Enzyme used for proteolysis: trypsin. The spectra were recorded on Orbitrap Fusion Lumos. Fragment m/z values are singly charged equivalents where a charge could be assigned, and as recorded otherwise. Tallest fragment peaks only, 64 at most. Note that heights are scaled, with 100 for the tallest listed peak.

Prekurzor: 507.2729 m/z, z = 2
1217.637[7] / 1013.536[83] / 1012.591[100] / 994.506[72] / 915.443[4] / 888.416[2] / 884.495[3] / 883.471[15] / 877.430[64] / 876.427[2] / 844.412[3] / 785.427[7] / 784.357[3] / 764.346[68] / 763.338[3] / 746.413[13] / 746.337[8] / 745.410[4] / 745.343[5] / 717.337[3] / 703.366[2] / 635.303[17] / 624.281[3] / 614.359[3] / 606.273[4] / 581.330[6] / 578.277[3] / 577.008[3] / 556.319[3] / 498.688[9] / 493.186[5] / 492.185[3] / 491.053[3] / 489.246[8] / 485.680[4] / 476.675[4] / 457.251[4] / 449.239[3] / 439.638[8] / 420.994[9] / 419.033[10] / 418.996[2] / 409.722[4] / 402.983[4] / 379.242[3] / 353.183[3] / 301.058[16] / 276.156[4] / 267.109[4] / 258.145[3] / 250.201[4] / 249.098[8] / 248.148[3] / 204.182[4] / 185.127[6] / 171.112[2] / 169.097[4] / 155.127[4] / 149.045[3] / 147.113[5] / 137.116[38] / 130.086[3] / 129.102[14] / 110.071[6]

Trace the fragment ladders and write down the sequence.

For precursor m/z 507.2729 and charge 2+: neutral mass 1012.531 Da.

y-ion series, C-terminus onward, starting at 19.018 (water plus a proton):
y1 185.127: +166.109 = R(+10.01)
y3 449.239: +264.112 = tentatively T + Y, order unknown
y4 578.277: +129.038 = E
y5 635.303: +57.026 = G
y6 764.346: +129.043 = E
y7 877.430: +113.084 = L/I
Spacing between the final y ion and MH+: 136.11 = K(+8.01)

Start at 1.007 (a proton) and follow the b series from the N-terminus:
b ion 250.201: +249.194 = residues left unassigned
b ion 379.242: +129.041 = E

From these steps alone: K[+8.0142]LEGE(264.112 Da)R[+10.0083]. L = Leu or Ile.

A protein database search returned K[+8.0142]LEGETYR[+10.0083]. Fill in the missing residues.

264.112: TY, 264.111 by calculation
The peptide's calculated mass is 1012.531 Da.

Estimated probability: 99%
Peaks accounted for:
1013.536 → p
764.346 → y6
877.430 → y7
635.303 → y5
746.337 → y6-H2O
185.127 → y1
250.201 → b2
578.277 → y4
449.239 → y3
379.242 → b3